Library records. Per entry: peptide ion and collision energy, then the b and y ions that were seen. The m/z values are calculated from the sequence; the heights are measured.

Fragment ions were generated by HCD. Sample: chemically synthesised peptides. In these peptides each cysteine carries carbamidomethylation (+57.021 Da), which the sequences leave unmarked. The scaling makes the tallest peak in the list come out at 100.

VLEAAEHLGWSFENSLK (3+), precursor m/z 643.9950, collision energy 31
147.113	14	y1
213.160	51	b2
260.197	7	y2
342.202	8	b3
347.229	7	y3
369.195	1	y6(2+)
413.239	1	b4
461.272	13	y4
590.314	10	y5
659.333	29	y11(2+)
723.854	7	y12(2+)
737.383	13	y6
750.378	3	b7
759.373	15	y13(2+)
794.891	42	y14(2+)
824.415	26	y7
859.413	100	y15(2+)
915.955	34	y16(2+)
920.484	3	b9
1010.494	14	y8
1067.516	71	y9
1106.563	1	b10
1180.600	29	y10
1317.659	10	y11
1446.701	2	y12
1517.738	1	y13

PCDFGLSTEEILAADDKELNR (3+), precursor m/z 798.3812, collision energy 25
175.119	15	y1
258.091	63	b2
289.162	5	y2
330.195	8	y5(2+)
373.118	56	b3
387.709	15	y6(2+)
402.246	11	y3
445.222	9	y7(2+)
516.259	21	y9(2+)
520.186	26	b4
531.289	12	y4
572.801	22	y10(2+)
577.208	7	b5
629.344	12	y11(2+)
659.383	6	y5
690.292	26	b6
774.410	15	y6
808.910	16	y14(2+)
852.426	60	y15(2+)
889.437	28	y7
908.968	21	y16(2+)
937.479	73	y17(2+)
960.474	40	y8
1011.013	39	y18(2+)
1031.512	53	y9
1068.526	100	y19(2+)
1136.456	25	b10
1144.596	24	y10
1148.542	39	y20(2+)
1249.541	18	b11

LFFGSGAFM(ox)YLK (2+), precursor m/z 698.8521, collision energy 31
147.113	31	y1
260.197	16	y2
261.160	100	b2
408.228	5	b3
423.260	9	y3
465.250	4	b4
466.731	6	y8(2+)
568.776	5	y10(2+)
570.296	8	y4
609.303	4	b6
717.364	15	y5
788.401	6	y6
845.423	24	y7
932.455	18	y8
989.476	54	y9
1136.544	49	y10
1283.613	5	y11

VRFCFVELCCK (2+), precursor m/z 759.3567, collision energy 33
147.113	24	y1
256.177	9	b2
307.143	90	y2
355.676	2	b5(2+)
403.245	3	b3
405.210	6	b6(2+)
467.174	61	y3
469.731	11	b7(2+)
526.273	5	b8(2+)
563.276	7	b4
580.258	34	y4
631.772	1	y9(2+)
709.301	21	y5
709.823	3	y10(2+)
710.344	19	b5
808.369	8	y6
809.413	33	b6
938.455	100	b7
955.438	7	y7
1051.539	52	b8
1115.468	4	y8
1211.570	34	b9
1262.537	10	y9
1371.601	9	b10

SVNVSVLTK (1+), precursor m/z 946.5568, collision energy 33
147.113	15	y1
187.108	29	b2
248.160	24	y2
301.151	100	b3
361.245	43	y3
400.219	37	b4
460.313	22	y4
487.251	30	b5
547.345	35	y5
760.456	16	y7

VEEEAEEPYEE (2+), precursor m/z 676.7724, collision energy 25
148.060	51	y1
229.118	16	b2
277.103	27	y2
358.161	12	b3
440.166	10	y3
487.203	13	b4
537.219	100	y4
558.241	23	b5
666.262	29	y5
687.283	38	b6
816.326	63	b7
913.379	13	b8
1076.442	29	b9
1205.484	15	b10

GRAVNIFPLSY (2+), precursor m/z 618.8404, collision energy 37
182.081	42	y1
214.130	1	b2
249.643	2	b5(2+)
269.113	39	y2
306.185	5	b6(2+)
379.719	1	b7(2+)
382.197	2	y3
384.235	3	b4
428.245	1	b8(2+)
479.250	14	y4
498.278	29	b5
611.362	75	b6
626.318	2	y5
758.431	100	b7
855.484	4	b8
968.568	15	b9
1055.600	4	b10